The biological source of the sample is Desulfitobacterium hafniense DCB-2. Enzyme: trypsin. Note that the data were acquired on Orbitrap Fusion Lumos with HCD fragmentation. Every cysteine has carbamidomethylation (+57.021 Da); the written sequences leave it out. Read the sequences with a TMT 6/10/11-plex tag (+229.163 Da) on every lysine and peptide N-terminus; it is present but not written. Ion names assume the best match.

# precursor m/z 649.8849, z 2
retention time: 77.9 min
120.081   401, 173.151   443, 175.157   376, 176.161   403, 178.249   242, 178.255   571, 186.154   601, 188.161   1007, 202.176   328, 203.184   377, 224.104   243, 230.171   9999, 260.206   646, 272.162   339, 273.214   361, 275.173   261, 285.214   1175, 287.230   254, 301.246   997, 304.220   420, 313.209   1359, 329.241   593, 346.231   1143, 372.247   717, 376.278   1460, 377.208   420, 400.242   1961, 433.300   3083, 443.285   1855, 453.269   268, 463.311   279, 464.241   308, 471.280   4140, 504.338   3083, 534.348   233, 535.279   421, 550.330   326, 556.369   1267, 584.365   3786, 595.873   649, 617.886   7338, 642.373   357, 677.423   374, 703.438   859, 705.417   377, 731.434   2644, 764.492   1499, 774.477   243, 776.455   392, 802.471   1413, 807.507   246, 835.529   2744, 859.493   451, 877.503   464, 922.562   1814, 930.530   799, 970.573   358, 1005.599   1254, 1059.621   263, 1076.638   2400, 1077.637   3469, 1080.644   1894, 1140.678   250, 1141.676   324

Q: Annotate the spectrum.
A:
ion	m/z
y1	376.278
y2	433.300
y3	504.338
y5	764.492
y6	835.529
y7	922.562
b1	377.208
b2	464.241
b3	535.279
y7-NH3^2	453.269
b2-CH4SO	400.242
b3-CH4SO	471.280
b4-CH4SO	584.365
b5-CH4SO	731.434
b6-CH4SO	802.471
b7-CH4SO	859.493
p-CH4SO^2	617.886
Imm-F	120.081
cleaved tag	230.171

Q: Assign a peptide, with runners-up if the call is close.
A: M[Oxidation]SALFAGK 99%

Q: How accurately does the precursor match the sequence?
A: Theory gives m/z 649.8808; the error is then +6.4 ppm.

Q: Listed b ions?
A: b1, b2 and b3.

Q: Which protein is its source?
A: Hydrogen:quinone oxidoreductase (Dhaf_2742, B8FWF6), residues 187 to 194.